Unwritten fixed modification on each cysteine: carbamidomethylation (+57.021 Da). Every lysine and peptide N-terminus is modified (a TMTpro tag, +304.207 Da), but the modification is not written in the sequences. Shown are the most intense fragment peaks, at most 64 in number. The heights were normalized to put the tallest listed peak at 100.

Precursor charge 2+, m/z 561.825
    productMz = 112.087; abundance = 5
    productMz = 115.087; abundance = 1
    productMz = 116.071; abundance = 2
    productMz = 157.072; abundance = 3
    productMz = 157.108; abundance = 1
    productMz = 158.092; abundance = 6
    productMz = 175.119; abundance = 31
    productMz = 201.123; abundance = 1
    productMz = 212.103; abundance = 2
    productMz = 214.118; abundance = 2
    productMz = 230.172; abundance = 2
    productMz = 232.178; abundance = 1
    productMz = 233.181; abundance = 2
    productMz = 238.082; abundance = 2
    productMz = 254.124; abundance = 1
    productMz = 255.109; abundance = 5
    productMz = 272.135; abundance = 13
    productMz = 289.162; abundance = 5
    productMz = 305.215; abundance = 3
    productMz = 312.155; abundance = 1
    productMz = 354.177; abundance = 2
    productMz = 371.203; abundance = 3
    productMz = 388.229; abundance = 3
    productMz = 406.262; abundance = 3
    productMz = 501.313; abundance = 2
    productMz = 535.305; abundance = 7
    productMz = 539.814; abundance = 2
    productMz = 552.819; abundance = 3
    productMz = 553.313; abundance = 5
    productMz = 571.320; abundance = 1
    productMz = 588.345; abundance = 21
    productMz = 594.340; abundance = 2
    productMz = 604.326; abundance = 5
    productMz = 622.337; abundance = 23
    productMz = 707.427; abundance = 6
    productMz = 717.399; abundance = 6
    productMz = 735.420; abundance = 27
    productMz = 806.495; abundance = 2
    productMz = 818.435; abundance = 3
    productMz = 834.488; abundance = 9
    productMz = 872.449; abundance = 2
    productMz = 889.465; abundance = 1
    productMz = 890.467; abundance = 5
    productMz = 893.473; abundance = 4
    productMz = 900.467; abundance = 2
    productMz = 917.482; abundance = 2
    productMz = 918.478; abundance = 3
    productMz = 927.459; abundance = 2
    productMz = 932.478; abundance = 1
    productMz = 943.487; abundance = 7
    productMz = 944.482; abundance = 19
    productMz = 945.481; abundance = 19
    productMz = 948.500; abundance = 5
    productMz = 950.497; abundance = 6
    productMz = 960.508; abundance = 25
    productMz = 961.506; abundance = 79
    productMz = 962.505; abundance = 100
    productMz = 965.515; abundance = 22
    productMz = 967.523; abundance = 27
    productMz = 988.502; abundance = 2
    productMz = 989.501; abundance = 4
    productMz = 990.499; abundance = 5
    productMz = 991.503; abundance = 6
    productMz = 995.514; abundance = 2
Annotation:
R-NH3 immonium 112.087
y1-H2O 157.108
y1-NH3 158.092
y1 175.119
y2-NH3 272.135
y2 289.162
whole tag 305.215
y3-NH3 371.203
y3 388.229
b1 406.262
y4 501.313
b2 535.305
parent-H2O^2 552.819
parent-NH3^2 553.313
y5-NH3 571.320
y5 588.345
a3 594.340
b3-H2O 604.326
b3 622.337
a4 707.427
b4 735.420
a5 806.495
b5 834.488
Match: TESLVNR (prob. 0.99)
Modifications: only the fixed ones; Formula: C41[13C]7H84N12[15N]2O16; Theoretical neutral mass: 1121.6365 Da; Matched intensity: 32%; Backbone bonds with an ion: 6 of 6; Precursor neutral mass: 1121.635 Da; Order not shown by the fragments: none

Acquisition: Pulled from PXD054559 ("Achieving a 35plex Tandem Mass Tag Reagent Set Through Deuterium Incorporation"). Material from Homo sapiens was analysed. Sample details: material: cells. Protein cleavage by trypsin. Which fragmentation method? HCD.